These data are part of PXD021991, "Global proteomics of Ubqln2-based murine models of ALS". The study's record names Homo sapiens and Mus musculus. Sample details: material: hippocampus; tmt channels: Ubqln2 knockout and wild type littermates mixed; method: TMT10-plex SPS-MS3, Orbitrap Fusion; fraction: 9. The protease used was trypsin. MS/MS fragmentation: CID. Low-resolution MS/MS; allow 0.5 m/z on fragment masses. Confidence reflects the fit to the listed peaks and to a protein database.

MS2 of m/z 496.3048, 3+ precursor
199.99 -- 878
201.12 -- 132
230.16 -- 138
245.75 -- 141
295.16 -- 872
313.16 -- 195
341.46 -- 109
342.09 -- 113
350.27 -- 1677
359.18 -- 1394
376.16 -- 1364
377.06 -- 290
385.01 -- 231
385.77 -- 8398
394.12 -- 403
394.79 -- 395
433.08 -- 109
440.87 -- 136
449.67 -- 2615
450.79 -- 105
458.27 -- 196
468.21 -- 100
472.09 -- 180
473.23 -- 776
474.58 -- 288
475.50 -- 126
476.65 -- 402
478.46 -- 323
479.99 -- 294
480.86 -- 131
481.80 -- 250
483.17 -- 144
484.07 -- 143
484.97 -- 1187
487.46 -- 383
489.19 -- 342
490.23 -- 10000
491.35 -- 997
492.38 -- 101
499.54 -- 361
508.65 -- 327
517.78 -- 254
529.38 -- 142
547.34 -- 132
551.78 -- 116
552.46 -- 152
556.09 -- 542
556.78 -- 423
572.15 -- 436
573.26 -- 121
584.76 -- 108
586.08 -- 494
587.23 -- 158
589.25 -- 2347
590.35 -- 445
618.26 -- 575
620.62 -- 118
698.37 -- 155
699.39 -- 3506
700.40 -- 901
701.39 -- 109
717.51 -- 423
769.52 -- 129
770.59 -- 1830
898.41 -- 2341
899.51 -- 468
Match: [TMT6plex]-EIGGLAQVNK[TMT6plex]
P(correct): 99%
Alternative assignments: -
Theoretical neutral mass: 1485.8921 Da
Mass error: +0.3 ppm
Intensity explained: 77%
Backbone bonds with an ion: 7 of 9
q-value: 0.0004
Assigned peaks: y1 +K[TMT6plex] = 376.16, y2 +N = 490.23, y3 +V = 589.25, y3++ = 295.16, y4 +Q = 717.51, y5++ +A = 394.79, y7++ +GL = 479.99, b4 = 586.08, b5++ +L = 350.27, b6 +A = 770.59, b6++ = 385.77, b7 +Q = 898.41, b7++ = 449.67, y2-NH3 = 473.23, b1 or y1-NH3 = 359.18, b5 or y4-H2O = 699.39, y1 isotope = 377.06, y2 isotope = 491.35, b4 isotope = 587.23, y3 isotope = 590.35, b7 isotope = 899.51